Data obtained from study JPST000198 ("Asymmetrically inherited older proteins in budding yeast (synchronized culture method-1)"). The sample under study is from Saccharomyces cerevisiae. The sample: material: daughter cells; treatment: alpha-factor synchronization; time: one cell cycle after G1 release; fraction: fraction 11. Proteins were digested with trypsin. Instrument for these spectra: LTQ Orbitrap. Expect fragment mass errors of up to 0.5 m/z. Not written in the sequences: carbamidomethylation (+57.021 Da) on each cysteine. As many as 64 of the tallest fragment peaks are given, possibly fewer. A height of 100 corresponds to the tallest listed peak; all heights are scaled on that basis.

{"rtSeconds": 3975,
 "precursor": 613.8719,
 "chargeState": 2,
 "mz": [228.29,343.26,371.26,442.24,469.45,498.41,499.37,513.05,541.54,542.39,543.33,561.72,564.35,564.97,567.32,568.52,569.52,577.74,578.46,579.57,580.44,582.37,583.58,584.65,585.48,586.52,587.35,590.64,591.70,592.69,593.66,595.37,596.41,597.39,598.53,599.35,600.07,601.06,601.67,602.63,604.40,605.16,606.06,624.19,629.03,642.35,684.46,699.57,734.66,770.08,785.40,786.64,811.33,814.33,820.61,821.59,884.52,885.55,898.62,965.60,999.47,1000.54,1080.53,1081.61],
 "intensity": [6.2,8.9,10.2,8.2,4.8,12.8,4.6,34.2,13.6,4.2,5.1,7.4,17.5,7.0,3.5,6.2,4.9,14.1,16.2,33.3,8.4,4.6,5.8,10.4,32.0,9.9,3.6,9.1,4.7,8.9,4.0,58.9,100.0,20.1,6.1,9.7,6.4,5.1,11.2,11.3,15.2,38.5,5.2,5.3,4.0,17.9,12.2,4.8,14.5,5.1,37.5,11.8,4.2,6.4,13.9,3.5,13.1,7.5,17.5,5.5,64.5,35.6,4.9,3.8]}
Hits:
* VKDVTVPLLDK (very strong)
PTMs: none
Molecular formula: C56H99N13O17
Cleavages seen: 8 of 10
Protein's organism: Saccharomyces cerevisiae
Precursor neutral mass: 1225.729 Da
Order not fixed by the main ion series: P7-L9
Peak annotations: y(5)+ = 585.48, y(6)+ +V = 684.46, y(7)+ +T = 785.40, y(8)+ +V = 884.52, y(9)+ +D = 999.47, y(10)++ +K = 564.35, b(2)+ +VK = 228.29, b(3)+ +D = 343.26, b(4)+ +V = 442.24, b(5)+ +T = 543.33, b(6)+ +V = 642.35, b(9)+ +PLL = 965.60, b(10)+ +D = 1080.53, y(5)-H2O+ = 567.32, precursor-H2O++ = 605.16, y(5)+ isotope = 586.52, y(8)+ isotope = 885.55, y(9)+ isotope = 1000.54, b(10)+ isotope = 1081.61